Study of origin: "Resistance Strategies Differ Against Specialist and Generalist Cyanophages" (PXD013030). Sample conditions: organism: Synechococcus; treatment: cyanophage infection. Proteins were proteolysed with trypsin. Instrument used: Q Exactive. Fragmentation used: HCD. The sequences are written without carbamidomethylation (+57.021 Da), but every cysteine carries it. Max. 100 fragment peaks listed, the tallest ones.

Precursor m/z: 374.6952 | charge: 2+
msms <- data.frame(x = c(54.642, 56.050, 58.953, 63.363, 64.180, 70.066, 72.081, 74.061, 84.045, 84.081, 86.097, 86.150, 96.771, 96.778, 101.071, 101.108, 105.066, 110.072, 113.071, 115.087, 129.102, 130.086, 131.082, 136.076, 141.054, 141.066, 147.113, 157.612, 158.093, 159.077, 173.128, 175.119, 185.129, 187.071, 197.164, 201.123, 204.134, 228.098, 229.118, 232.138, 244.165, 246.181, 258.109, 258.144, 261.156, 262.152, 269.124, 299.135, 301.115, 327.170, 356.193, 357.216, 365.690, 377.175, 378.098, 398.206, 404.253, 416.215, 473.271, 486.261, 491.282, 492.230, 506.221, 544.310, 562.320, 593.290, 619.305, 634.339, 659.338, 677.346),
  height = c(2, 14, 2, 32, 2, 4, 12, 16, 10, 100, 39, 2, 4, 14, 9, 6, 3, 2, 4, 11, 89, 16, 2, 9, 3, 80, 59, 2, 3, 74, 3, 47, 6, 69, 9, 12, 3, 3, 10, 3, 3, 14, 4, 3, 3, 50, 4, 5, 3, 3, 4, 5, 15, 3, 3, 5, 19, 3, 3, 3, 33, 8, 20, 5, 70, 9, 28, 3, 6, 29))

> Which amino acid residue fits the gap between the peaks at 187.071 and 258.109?
gap=71.038; residue=alanine (A); residue mass=71.037

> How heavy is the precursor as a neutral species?
That works out to 747.376 Da: (m/z − 1.00728) × 2.

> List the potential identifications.
1. ADASGTVK | high, 99%

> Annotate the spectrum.
imm(K-NH3) 84.081
y1-H2O 129.102
a2 159.077
y6 562.320
b2 187.071
y1 147.113
y5 491.282
y7 677.346
y4 404.253
y1-NH3 130.086
imm(T) 74.061
precursor-H2O(2+) 365.690
y2 246.181
imm(V) 72.081
imm(K) 101.108
y7-H2O 659.338
y6-H2O 544.310
b3 258.109
int. GTV 258.144
y5-H2O 473.271